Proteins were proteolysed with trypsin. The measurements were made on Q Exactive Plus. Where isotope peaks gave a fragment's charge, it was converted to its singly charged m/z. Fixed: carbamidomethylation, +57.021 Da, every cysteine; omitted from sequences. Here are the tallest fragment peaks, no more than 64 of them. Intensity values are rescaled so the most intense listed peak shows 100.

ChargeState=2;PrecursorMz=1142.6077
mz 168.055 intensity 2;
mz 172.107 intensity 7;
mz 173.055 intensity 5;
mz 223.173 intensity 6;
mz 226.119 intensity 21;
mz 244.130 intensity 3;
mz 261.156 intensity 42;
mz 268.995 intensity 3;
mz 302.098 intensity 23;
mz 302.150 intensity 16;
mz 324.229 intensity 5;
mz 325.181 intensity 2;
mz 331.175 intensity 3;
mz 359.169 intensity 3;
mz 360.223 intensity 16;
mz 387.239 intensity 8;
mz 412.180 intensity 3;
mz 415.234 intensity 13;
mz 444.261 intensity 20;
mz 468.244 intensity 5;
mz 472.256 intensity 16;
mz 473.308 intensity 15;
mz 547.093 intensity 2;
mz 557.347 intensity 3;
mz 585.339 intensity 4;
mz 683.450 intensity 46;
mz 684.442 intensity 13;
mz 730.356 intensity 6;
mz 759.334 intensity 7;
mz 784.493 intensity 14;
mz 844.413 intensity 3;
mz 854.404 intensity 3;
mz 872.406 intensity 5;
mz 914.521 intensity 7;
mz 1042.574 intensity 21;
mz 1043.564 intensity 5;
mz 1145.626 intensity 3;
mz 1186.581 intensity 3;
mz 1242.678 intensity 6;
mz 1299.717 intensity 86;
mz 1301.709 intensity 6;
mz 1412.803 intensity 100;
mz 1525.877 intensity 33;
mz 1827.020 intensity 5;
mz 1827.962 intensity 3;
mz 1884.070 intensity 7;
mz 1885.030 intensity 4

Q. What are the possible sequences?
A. GDEVGPGFILGTVEETPLLVNK
Match confidence: 0.99
Lower-ranked matches: none in contention

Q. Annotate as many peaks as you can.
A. 173.055 = b2, 244.130 = y2-NH3, 261.156 = y2, 302.098 = b3, 302.150 = internal PGF, 324.229 = internal PLL, 359.169 = internal GPGF, 360.223 = y3, 415.234 = internal PGFI, 473.308 = y4, 585.339 = internal PGFILG, 683.450 = y6, 759.334 = b8, 784.493 = y7, 854.404 = b9-H2O, 872.406 = b9, 1042.574 = y9, 1242.678 = y11, 1299.717 = y12, 1412.803 = y13, 1525.877 = y14, 1827.020 = y17, 1884.070 = y18